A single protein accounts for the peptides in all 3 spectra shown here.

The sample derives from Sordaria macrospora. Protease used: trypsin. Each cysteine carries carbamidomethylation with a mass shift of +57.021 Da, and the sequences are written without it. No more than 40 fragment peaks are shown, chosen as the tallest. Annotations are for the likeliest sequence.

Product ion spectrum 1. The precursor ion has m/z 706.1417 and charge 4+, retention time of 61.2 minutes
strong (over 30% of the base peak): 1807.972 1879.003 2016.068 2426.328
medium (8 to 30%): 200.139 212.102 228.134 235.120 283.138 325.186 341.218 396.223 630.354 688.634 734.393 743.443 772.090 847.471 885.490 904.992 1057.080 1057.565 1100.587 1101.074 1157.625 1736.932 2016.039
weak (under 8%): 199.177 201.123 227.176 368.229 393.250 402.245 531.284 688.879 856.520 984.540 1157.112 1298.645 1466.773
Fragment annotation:
| m/z | ion |
|---|---|
| 402.245 | y3 |
| 531.284 | y4 |
| 630.354 | y5 |
| 743.443 | y6 |
| 856.520 | y7 |
| 1466.773 | y13 |
| 1736.932 | y16 |
| 1807.972 | y17 |
| 1879.003 | y18 |
| 2016.068 | y19 |
| 1057.080 | y20^2 |
| 1100.587 | y21^2 |
| 1157.112 | y22^2 |
| 2426.328 | y23 |
| 283.138 | b3 |
| 396.223 | b4 |
| 368.229 | a4 |
| 200.139 | int. NL-28 |
| 201.123 | int. LS |
| 212.102 | int. PN |
| 227.176 | int. LI |
| 228.134 | int. NL |
| 235.120 | int. PH |
| 325.186 | int. PNL |
| 341.218 | int. NLI |
Candidate sequences:
- APNLILSPHAAGGRPQGAEQLIVENLR (99%)

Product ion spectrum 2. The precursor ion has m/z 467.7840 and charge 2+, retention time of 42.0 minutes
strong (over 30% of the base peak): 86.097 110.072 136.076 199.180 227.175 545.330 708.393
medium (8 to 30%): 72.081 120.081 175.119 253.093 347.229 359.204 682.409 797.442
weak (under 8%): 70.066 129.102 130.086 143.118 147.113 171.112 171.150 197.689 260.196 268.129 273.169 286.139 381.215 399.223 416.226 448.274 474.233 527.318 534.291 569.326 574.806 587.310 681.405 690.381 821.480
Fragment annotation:
| m/z | ion |
|---|---|
| 147.113 | y1 |
| 260.196 | y2 |
| 347.229 | y3 |
| 448.274 | y4 |
| 545.330 | y5 |
| 273.169 | y5^2 |
| 708.393 | y6 |
| 821.480 | y7 |
| 227.175 | b2 |
| 129.102 | y1-18 |
| 130.086 | y1-17 |
| 527.318 | y5-18 |
| 690.381 | y6-18 |
| 199.180 | a2 |
| 268.129 | int. PTS-18 |
| 286.139 | int. PTS |
| 399.223 | int. PTSL |
| 70.066 | Imm-P |
| 86.097 | Imm-L/I |
| 136.076 | Imm-Y |
Candidate sequences:
- LLYPTSLK (99%)

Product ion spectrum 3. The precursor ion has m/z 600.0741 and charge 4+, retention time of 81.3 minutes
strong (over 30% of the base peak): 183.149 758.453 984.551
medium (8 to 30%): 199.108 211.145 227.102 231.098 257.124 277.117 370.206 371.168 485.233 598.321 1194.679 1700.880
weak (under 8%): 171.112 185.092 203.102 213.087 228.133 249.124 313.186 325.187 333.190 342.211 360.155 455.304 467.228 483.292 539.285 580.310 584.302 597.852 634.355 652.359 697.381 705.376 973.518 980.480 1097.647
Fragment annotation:
| m/z | ion |
|---|---|
| 333.190 | y2 |
| 758.453 | y6 |
| 984.551 | y8 |
| 1097.647 | y9 |
| 1194.679 | y10 |
| 597.852 | y10^2 |
| 1700.880 | y14 |
| 171.112 | b2 |
| 228.133 | b3 |
| 370.206 | b5 |
| 483.292 | b6 |
| 598.321 | b7 |
| 697.381 | b8 |
| 580.310 | b7-18 |
| 342.211 | a5 |
| 183.149 | int. PL-28 |
| 185.092 | int. PS |
| 199.108 | int. EP-28 |
| 203.102 | int. ET-28 |
| 211.145 | int. PL |
| 213.087 | int. ET-18 |
| 227.102 | int. EP |
| 231.098 | int. ET |
| 249.124 | int. FE-28 |
| 257.124 | int. GGAA |
| 277.117 | int. FE |
| 313.186 | int. PSK |
| 652.359 | int. PEPSKL |
Candidate sequences:
- IGGAALDVFETEPLPEPSKLWK (99%)

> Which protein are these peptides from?
D-isomer specific 2-hydroxyacid dehydrogenase NAD-binding domain-containing protein (SMACR_09303, A0A8S8ZUD4).

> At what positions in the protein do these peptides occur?
LLYPTSLK (30-37), IGGAALDVFETEPLPEPSKLWK (282-303), APNLILSPHAAGGRPQGAEQLIVENLR (304-330).

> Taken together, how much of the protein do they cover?
The peptides include 57 of the 342 residues of the protein (17%).